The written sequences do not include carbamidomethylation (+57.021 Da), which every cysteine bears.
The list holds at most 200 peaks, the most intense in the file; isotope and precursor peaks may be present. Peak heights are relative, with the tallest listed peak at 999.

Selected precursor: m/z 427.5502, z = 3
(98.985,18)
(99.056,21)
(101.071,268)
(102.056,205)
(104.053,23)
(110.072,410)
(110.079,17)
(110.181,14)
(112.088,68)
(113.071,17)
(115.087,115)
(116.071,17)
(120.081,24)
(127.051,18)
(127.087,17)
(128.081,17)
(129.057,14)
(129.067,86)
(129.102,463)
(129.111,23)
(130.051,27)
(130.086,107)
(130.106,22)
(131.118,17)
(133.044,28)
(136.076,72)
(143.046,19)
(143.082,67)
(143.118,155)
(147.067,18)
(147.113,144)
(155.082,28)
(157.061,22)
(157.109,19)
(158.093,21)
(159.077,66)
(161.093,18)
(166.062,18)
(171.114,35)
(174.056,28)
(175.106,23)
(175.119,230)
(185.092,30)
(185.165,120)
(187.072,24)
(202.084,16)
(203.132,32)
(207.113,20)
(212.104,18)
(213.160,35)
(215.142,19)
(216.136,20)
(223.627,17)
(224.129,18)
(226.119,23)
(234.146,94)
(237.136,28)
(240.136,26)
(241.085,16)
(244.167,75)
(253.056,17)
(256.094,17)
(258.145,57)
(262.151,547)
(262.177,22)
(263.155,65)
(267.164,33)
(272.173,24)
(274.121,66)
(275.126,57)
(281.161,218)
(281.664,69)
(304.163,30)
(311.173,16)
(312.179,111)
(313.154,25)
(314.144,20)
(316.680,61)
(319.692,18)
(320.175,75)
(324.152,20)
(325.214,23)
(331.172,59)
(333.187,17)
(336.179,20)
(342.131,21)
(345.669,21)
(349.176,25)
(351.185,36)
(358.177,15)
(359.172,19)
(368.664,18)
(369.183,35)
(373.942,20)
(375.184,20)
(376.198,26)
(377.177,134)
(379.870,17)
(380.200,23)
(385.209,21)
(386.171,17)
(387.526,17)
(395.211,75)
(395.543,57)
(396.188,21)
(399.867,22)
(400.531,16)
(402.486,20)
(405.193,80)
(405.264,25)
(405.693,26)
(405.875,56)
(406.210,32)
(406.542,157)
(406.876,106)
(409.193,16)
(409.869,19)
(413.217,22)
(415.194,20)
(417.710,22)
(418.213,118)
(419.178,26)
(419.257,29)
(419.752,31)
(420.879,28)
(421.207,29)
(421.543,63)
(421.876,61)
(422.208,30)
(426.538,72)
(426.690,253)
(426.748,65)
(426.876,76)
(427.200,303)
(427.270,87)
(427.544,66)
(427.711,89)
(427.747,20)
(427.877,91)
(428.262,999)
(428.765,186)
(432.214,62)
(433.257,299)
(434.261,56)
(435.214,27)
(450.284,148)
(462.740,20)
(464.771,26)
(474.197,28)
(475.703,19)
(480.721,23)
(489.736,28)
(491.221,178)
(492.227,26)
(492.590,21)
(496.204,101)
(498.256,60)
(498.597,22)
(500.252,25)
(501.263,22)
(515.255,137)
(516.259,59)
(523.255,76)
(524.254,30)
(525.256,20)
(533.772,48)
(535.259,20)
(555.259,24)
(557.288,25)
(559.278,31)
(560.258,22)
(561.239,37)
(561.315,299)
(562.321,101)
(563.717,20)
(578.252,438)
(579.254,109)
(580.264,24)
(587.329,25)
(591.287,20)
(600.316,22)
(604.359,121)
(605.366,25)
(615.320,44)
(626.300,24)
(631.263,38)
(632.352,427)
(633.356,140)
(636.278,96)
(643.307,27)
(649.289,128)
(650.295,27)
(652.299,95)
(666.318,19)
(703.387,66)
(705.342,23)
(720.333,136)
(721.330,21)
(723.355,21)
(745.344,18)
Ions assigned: [(101.071, "Imm-Q"), (112.088, "Imm-R-NH3"), (129.111, "a1"), (136.076, "Imm-Y"), (157.109, "y1-H2O"), (158.093, "y1-NH3"), (175.119, "y1"), (262.151, "y2"), (263.155, "y2 isotope"), (281.161, "b4^2"), (281.664, "b4^2 isotope"), (316.680, "b5^2"), (320.175, "b2"), (377.177, "y3"), (405.264, "a3"), (421.543, "precursor-H2O^3"), (421.876, "precursor-H2O^3 isotope"), (422.208, "precursor-H2O^3 2nd isotope"), (433.257, "b3"), (434.261, "b3 isotope"), (474.197, "y4-NH3"), (491.221, "y4"), (492.227, "y4 isotope"), (561.315, "b4"), (562.321, "b4 isotope"), (578.252, "y5"), (579.254, "y5 isotope"), (604.359, "a5"), (605.366, "a5 isotope"), (615.320, "b5-NH3"), (632.352, "b5"), (633.356, "b5 isotope"), (649.289, "y6"), (650.295, "y6 isotope"), (703.387, "b6"), (720.333, "y7")]
Possible sequences:
1) RYLQAASNN[Deamidated]SR [0.95]
Mods: deamidation on N9; Share of listed intensity explained: 34%; Cleavages seen: 9 of 10; Measured neutral mass: 1279.629 Da; Residues whose order the peaks leave open: R1-Y2

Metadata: Material from Homo sapiens was analysed. Sample details: strain: U2OS; treatment: hydroxyurea; time: 2 h; extract: His10-SUMO-2 conjugate purification (denaturing). The proteins were cleaved with trypsin. MS/MS fragmentation: HCD.